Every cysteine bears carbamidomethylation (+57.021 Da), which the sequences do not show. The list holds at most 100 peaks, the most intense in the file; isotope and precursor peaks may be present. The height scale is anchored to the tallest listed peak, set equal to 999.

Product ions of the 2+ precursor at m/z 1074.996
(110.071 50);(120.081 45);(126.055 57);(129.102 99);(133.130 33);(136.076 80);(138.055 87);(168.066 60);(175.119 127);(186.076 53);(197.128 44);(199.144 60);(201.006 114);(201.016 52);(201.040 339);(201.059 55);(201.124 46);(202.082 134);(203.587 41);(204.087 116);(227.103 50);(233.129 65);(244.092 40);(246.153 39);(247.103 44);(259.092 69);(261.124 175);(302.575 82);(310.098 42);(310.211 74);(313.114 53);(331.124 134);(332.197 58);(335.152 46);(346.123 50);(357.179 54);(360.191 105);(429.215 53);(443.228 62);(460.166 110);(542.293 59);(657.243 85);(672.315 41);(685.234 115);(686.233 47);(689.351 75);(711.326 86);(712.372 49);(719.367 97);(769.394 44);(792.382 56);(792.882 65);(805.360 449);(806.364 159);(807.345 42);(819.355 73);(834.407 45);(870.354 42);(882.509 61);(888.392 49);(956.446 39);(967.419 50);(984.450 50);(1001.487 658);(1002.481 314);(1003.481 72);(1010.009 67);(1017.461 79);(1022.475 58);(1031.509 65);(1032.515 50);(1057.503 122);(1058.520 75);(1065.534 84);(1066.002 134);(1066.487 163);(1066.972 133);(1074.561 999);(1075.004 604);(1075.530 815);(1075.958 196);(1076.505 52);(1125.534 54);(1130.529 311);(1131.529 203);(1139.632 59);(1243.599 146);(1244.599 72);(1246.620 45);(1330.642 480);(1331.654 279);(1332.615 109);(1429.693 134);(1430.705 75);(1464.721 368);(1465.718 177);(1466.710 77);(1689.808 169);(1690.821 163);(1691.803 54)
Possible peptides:
#1 NSEEPYVSIEPVPSNTCAR (confidence 99%)
Modified residues: only the fixed ones | Elemental formula: C90H141N25O34S | Calculated monoisotopic mass: 2147.9793 Da | Bonds covered: 11 of 18 | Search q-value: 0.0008 | Protein match: Serine/threonine-protein phosphatase 4 regulatory subunit 2 (GEV33_008987, A0A8J6LHP5) | Species: Tenebrio molitor | Neutral mass: 2147.977 Da
Fragment assignments:
  136.076 Imm-Y
  175.119 y1+
  197.128 PV internal
  201.124 SI internal
  202.082 b2+
  227.103 EP internal
  233.129 PY-CO internal
  246.153 y2+
  259.092 EE internal
  261.124 PY internal
  313.114 b3-H2O+
  331.124 b3+
  346.123 SEE internal
  360.191 PYV internal
  460.166 b4+
  689.351 PYVSIE internal
  805.360 y7+
  806.364 y7+ isotope
  819.355 b7+
  984.450 y9-NH3+
  1001.487 y9+
  1066.002 precursor-H2O++
  1066.487 precursor-NH3++
  1130.529 y10+
  1131.529 y10+ isotope
  1243.599 y11+
  1244.599 y11+ isotope
  1330.642 y12+
  1331.654 y12+ isotope
  1429.693 y13+
  1430.705 y13+ isotope
  1689.808 y15+
  1690.821 y15+ isotope

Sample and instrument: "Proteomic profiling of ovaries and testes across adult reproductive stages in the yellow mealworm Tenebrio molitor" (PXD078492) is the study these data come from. Taxonomy: Tenebrio molitor. The peptides come from proteins digested with trypsin. Fragmentation was carried out by HCD, with Q Exactive HF as the instrument.